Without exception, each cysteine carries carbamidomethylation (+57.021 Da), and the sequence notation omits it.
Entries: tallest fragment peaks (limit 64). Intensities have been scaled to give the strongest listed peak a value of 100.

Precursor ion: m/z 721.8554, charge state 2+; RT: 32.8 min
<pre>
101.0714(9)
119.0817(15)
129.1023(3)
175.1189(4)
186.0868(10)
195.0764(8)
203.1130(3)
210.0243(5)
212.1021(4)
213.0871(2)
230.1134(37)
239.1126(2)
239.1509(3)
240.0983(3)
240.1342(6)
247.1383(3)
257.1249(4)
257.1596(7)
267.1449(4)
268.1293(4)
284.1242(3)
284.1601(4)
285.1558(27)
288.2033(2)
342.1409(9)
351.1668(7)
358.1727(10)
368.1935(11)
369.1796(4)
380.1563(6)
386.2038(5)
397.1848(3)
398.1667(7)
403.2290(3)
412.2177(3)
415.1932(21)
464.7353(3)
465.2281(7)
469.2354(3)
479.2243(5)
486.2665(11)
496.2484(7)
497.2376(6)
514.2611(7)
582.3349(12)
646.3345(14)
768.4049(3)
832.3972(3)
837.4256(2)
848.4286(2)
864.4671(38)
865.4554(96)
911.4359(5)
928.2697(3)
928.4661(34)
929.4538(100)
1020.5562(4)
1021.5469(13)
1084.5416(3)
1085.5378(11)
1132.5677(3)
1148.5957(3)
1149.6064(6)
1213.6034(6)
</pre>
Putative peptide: TQQGVPGQ[Deamidated]PM[Oxidation]NLR (confidence 0.90); alternatively TQQGVPGQPM[Oxidation]N[Deamidated]LR (confidence 0.05)
The peaks do not settle the modification site.
Molecular formula: C59H99N19O21S
Monoisotopic mass: 1441.6984 Da
Precursor error: -1.5 ppm
Cleavages seen: 8 of 12
Precursor neutral mass: 1441.696 Da
Stretches of unproven order: T1-Q2, G7-Q8, P9-N11
Peak identities for the first candidate: y8 929.45; y8-CH4SO 865.46; b2 230.11; int. QGV 285.16; b4 415.19; y5 646.33; y10-CH4SO 1021.55; y5-CH4SO 582.33; y10 1085.54; a5 486.27; b3 358.17; immonium Q 101.07; y8(2+) 465.23; b5-H2O 496.25; b5 514.26; b4-NH3 398.17; b5-NH3 497.24; y11-CH4SO 1149.61; y11 1213.60; y1 175.12; b2-H2O 212.10; b4-H2O 397.18; y7 832.40; y7-CH4SO 768.40; int. PGQ[Deamidated] 284.12; b2-NH3 213.09; y2 288.20

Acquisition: Organisms in this study: Mus musculus and Rattus norvegicus. Cleaved with trypsin.